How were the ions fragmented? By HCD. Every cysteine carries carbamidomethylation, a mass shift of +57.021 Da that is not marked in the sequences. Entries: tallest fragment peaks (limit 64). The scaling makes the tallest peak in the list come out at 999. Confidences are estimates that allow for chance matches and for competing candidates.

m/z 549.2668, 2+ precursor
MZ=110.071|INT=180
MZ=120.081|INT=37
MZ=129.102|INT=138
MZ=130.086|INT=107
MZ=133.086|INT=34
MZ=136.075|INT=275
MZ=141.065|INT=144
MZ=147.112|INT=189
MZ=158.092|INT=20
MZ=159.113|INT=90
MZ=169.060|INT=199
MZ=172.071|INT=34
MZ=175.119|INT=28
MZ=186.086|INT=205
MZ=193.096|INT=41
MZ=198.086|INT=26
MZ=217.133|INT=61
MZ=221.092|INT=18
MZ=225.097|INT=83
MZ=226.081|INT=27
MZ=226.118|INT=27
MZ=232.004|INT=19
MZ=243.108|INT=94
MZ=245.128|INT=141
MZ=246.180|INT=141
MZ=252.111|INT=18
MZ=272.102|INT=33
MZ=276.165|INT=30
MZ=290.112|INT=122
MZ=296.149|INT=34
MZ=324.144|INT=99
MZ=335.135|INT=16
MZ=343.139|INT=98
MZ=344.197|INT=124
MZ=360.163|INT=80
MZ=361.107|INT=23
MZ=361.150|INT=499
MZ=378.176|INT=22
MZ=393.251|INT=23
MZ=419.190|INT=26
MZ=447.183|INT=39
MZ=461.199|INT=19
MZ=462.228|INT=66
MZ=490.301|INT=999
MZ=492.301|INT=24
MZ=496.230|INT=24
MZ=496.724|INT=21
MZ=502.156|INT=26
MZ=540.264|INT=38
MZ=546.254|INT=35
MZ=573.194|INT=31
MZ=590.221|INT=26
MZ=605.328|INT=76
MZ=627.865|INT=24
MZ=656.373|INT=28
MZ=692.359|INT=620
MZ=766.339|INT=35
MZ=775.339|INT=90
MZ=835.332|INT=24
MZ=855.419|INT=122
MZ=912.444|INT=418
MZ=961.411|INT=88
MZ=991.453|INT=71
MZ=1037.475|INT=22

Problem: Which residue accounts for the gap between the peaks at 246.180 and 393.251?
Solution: The gap comes to 147.071. The residue that fits is phenylalanine (F), residue mass 147.068.

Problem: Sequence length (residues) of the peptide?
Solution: The peptide is 10 residues long.

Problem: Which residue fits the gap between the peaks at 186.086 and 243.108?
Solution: Gap of 57.022 observed, consistent with residue mass 57.021 for glycine (G).

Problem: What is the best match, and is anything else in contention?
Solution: ANGYSDPFVK
Conf.: 0.99

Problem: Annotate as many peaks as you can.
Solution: 147.112 is y1 | 246.180 is y2 | 393.251 is y3 | 490.301 is y4 | 605.328 is y5 | 692.359 is y6 | 855.419 is y7 | 912.444 is y8 | 186.086 is b2 | 243.108 is b3 | 129.102 is y1-H2O | 130.086 is y1-NH3 | 169.060 is b2-NH3 | 225.097 is b3-H2O | 226.081 is b3-NH3 | 590.221 is b6-H2O | 158.092 is a2 | 540.264 is p-H2O^2 | 172.071 is int(NG) | 193.096 is int(GY-CO) | 217.133 is int(PF-CO) | 221.092 is int(GY) | 245.128 is int(PF) | 335.135 is int(NGY) | 344.197 is int(PFV) | 447.183 is int(SDPF) | 120.081 is immonium F | 136.075 is immonium Y

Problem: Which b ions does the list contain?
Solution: b2 and b3.

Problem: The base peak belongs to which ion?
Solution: Identity of m/z 490.301: y4 - the last 4 residues (PFVK), charge 1+.